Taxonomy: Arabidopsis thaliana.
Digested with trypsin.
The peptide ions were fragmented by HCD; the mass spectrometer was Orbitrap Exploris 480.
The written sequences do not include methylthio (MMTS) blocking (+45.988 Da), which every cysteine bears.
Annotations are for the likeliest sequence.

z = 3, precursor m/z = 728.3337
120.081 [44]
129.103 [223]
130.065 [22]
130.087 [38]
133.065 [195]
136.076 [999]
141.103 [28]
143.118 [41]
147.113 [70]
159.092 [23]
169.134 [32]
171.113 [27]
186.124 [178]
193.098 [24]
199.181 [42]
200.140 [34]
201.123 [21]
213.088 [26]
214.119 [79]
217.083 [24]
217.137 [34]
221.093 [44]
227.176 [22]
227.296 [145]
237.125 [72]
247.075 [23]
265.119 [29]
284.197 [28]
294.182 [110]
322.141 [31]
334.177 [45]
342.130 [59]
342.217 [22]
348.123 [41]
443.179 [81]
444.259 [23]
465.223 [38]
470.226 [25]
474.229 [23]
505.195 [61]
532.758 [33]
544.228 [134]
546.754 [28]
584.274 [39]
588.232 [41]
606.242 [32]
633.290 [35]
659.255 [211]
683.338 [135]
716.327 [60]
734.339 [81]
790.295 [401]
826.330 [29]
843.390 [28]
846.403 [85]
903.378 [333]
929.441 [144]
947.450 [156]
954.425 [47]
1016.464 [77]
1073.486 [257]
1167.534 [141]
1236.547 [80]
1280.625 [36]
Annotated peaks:
  147.113 y(1)
  294.182 y(2)
  443.179 y(3)
  544.228 y(4)
  659.255 y(5)
  790.295 y(6)
  903.378 y(7)
  1016.464 y(8)
  1073.486 y(9)
  1236.547 y(10)
  214.119 b(2)
  342.217 b(3)
  683.338 b(6)
  846.403 b(7)
  947.450 b(8)
  474.229 b(8)²⁺
  1167.534 b(10)
  584.274 b(10)²⁺
  1280.625 b(11)
  129.103 y(1)-H2O
  130.087 y(1)-NH3
  929.441 b(8)-H2O
  465.223 b(8)-H2O²⁺
  546.754 b(9)-H2O²⁺
  186.124 a(2)
  143.118 internal-GL-CO
  171.113 internal-GL
  193.098 internal-YG-CO
  199.181 internal-LL-CO
  213.088 internal-PD
  217.083 internal-DT
  221.093 internal-YG
  227.176 internal-LL
  237.125 internal-YT-CO
  247.075 internal-MD
  265.119 internal-YT
  284.197 internal-GLL
  322.141 internal-TYG
  334.177 internal-YGL
  342.130 internal-PDE
  348.123 internal-MDT
  470.226 internal-KPDE
  505.195 internal-PDEY
  606.242 internal-PDEYT
  120.081 imm(F)
  136.076 imm(Y)
Possible sequences:
1. NVKPDEYTYGLLMDTCFK | high, 99%
Theoretical neutral mass: 2181.9785 Da | Mass error: +0.4 ppm | Explained intensity: 84% | Cleavages seen: 14 of 17 | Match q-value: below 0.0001 | Neutral mass: 2181.979 Da